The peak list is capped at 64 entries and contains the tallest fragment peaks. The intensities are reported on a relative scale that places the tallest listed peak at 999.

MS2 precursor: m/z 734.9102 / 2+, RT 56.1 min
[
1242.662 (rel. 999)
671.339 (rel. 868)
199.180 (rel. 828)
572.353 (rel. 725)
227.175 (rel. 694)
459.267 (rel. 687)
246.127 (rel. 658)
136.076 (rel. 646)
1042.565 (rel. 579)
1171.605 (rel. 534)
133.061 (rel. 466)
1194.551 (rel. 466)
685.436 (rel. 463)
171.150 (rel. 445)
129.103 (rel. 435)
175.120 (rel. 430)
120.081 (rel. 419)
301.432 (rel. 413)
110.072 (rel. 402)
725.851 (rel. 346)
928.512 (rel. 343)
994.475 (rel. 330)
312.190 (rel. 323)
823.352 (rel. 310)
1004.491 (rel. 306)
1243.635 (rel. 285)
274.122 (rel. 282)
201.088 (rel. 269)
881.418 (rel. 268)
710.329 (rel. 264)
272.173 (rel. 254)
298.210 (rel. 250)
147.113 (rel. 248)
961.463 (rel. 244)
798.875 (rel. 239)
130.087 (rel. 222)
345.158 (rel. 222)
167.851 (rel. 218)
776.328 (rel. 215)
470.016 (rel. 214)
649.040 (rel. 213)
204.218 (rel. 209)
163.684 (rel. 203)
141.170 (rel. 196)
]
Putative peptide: LLAENNEIIGNIR 0.99
Mods: none | Monoisotopic mass: 1467.8045 Da | Mass error: +0.9 ppm | Explained intensity: 31% | Bonds covered: 8 of 12 | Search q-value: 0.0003 | Order taken from the database: N6-E7, G10-I12
Peak labels: {"y1 +R": 175.120, "y4 +GNI": 459.267, "y5 +I": 572.353, "y6 +I": 685.436, "y8 +NE": 928.512, "y9 +N": 1042.565, "y10 +E": 1171.605, "b2 +LL": 227.175, "b3 +A": 298.210, "a2": 199.180}

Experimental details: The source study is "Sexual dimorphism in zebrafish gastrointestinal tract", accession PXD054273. Sample origin: Danio rerio. Recorded for this sample: material: gastrointestinal tract. The peptides result from digestion with trypsin. For these measurements the instrument was Q Exactive HF and fragmentation was done by HCD.